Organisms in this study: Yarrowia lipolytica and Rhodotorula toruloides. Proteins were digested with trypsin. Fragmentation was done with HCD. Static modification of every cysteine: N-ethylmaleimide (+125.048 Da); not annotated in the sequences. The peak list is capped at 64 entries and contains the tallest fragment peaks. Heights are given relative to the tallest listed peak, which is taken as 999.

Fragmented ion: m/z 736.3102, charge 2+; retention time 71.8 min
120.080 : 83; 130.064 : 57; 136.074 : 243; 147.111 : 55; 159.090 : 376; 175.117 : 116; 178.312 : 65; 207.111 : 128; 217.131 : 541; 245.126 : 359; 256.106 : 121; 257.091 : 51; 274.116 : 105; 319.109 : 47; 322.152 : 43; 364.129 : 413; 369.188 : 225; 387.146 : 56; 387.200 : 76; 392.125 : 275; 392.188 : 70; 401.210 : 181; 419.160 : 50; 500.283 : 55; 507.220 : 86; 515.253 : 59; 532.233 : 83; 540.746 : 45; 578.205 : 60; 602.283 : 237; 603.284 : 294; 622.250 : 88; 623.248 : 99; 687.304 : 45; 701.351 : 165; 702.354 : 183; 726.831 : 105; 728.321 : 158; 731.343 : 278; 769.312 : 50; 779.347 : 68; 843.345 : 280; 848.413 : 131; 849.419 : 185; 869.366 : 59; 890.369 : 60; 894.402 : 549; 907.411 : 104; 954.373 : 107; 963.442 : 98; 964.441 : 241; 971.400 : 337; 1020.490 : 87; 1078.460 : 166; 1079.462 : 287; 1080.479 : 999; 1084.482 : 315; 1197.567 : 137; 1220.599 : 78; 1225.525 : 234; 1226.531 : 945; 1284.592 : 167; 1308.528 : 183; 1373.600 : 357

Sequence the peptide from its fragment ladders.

The precursor at m/z 736.3102 with charge 2+ has a neutral mass of 1470.606 Da.

y series, C-terminal end first, starting from the mass of water plus a proton (19.018):
y1 175.117: +156.099 = R
y? 603.284: +428.167 = an unassigned stretch
y? 731.343: +128.059 = Q
y? 894.402: +163.059 = Y
y? 1080.479: +186.077 = W
y? 1308.528: +228.049 = C(+125.05)
From the last y ion to the intact peptide (MH+): 163.09 = Y

Series: b; read from: N-terminus; start: a proton (1.007):
b2 392.125: +391.118 = tentatively C(+125.05) + Y, order unknown
b3 578.205: +186.080 = W

That gives YCWYQ{428.167}R; these steps do not settle the rest.

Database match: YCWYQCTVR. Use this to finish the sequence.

428.167 = C(+125.05)TV (calculated 428.173)
Total: 1470.606 Da calculated, 1470.606 Da from the precursor.

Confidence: 99%
Fragment annotation:
| m/z | ion |
|---|---|
| 1080.479 | y7 |
| 894.402 | y6 |
| 364.129 | a2 |
| 159.090 | immonium W |
| 603.284 | y4 |
| 731.343 | y5 |
| 392.125 | b2 |
| 136.074 | immonium Y |
| 1308.528 | y8 |
| 175.117 | y1 |
| 532.233 | y7-NH3²⁺ |
| 578.205 | b3 |
| 540.746 | y7²⁺ |